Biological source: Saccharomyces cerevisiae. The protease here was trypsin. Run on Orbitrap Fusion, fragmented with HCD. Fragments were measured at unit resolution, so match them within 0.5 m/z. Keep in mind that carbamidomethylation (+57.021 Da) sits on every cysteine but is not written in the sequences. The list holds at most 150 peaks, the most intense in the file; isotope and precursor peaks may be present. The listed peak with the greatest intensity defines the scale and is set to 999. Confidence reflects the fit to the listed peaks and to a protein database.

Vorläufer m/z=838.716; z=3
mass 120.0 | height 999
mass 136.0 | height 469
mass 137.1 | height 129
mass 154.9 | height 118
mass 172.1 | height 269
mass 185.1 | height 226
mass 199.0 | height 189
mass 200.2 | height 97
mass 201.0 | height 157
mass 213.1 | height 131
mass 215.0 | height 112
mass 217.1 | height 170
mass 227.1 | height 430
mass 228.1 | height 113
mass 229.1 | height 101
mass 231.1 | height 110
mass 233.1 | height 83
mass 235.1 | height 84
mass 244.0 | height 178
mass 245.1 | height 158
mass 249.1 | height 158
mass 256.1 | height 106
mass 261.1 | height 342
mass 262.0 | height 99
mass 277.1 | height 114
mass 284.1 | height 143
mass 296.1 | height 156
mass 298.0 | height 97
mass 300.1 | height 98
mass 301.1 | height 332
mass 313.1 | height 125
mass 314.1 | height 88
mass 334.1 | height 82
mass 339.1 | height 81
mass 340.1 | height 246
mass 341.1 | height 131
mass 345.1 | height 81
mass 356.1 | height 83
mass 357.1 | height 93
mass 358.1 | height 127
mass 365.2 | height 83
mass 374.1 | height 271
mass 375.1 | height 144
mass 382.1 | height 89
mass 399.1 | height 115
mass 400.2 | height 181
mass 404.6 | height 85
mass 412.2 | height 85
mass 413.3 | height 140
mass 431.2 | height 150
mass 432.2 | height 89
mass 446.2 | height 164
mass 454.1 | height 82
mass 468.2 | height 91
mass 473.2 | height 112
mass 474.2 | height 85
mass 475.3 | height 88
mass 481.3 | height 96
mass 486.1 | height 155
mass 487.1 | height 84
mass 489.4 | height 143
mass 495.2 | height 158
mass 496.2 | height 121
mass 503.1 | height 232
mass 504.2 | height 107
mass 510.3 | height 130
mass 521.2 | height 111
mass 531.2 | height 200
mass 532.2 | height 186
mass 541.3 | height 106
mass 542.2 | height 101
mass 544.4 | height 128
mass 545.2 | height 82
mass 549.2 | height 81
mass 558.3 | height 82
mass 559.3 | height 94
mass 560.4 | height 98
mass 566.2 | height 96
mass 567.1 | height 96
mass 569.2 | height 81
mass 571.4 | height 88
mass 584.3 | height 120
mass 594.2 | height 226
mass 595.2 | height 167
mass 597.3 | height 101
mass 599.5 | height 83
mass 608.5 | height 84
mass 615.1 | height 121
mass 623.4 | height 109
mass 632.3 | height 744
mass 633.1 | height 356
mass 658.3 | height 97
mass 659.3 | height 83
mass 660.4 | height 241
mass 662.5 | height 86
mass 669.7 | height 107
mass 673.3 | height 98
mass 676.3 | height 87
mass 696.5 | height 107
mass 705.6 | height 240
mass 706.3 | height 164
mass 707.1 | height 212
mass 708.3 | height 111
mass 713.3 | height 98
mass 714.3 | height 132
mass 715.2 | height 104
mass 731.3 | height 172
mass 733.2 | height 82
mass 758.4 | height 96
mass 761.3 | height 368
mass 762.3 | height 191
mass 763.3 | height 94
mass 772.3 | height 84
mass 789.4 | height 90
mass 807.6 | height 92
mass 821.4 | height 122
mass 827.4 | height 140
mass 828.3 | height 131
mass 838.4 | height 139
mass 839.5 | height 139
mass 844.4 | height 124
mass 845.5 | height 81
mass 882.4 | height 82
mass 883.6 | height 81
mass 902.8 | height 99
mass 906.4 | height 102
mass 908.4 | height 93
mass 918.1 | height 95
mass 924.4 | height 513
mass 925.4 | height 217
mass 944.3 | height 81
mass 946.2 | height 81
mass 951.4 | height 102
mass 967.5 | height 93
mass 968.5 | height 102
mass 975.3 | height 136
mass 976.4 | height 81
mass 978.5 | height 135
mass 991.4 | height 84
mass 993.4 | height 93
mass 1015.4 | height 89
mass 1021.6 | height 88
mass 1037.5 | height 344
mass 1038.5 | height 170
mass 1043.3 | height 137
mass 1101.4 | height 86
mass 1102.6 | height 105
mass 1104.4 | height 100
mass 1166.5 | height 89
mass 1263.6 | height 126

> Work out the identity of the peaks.
immonium F = 120.0; y11++ or b6+ = 632.3; y8+ = 924.4; immonium Y = 136.0; y7+ = 761.3; y9+ = 1037.5; b3+ = 301.1; b2+ = 172.1; y6+ = 660.4; b5+ = 503.1; y8+ iso1 = 925.4; y5+ = 531.2; y7+ iso1 = 762.3; y4+ = 400.2; b7+ = 731.3; y9+ iso1 = 1038.5; b5-NH3+ = 486.1; b3-NH3+ = 284.1; b7-NH3+ = 714.3; y11+ = 1263.6; y3+ = 313.1; b8+ = 844.4; y2+ = 256.1; y8-H2O+ = 906.4; b10+ = 1104.4; b7-H2O+ = 713.3; y10+ = 1166.5; b8+ iso1 = 845.5

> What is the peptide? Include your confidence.
GNEMAEVLMEFPELYTEMSGTK(+8.01) (0.99)

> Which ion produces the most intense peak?
m/z 120.0 = immonium F; the immonium ion of phenylalanine.

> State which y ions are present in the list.
y2, y3, y4, y5, y6, y7, y8, y9, y10 and y11.

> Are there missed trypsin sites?
No, none.